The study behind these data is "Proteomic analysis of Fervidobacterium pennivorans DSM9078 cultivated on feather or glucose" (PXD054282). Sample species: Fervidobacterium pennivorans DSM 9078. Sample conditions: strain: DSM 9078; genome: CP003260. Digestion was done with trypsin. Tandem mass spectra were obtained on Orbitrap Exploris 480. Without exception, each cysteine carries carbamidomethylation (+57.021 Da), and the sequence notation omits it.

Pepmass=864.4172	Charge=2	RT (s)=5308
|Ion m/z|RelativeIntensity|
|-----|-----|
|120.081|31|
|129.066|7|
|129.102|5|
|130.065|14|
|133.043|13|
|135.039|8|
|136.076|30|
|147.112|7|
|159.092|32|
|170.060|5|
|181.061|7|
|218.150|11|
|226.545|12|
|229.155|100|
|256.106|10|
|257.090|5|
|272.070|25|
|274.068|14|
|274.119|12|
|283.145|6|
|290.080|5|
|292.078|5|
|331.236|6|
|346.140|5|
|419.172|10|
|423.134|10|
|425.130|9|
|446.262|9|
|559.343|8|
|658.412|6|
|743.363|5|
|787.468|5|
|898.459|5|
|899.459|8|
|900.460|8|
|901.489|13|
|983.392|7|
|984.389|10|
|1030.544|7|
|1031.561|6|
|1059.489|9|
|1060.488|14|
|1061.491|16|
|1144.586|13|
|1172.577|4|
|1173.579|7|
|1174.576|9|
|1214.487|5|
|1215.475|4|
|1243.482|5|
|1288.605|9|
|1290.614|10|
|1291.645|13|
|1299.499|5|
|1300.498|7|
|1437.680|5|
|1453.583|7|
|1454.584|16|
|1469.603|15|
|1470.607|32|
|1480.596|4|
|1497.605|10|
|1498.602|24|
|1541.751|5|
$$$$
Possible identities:
1) WSYFNENEVLDIAK (confident, 99%)
Mods: none
Elemental formula: C80H114N18O25
Theoretical neutral mass: 1726.8203 Da
Cleavages seen: 13 of 13
Source protein: Family 31 glycosyl hydrolase, alpha-glucosidase (Ferpe_1831, H9UED9)
Taxon: Fervidobacterium pennivorans
Order not fixed by the main ion series: none
Matched peaks: 120.08 imm F | 129.10 y1-18 | 136.08 imm Y | 147.11 y1 | 159.09 imm W | 218.15 y2 | 256.11 b2-18 | 274.12 b2 | 331.24 y3 | 419.17 b3-18 | 446.26 y4 | 559.34 y5 | 658.41 y6 | 787.47 y7 | 901.49 y8 | 1030.54 y9 | 1144.59 y10 | 1291.65 y11 | 1437.68 y12-17 | 1541.75 y13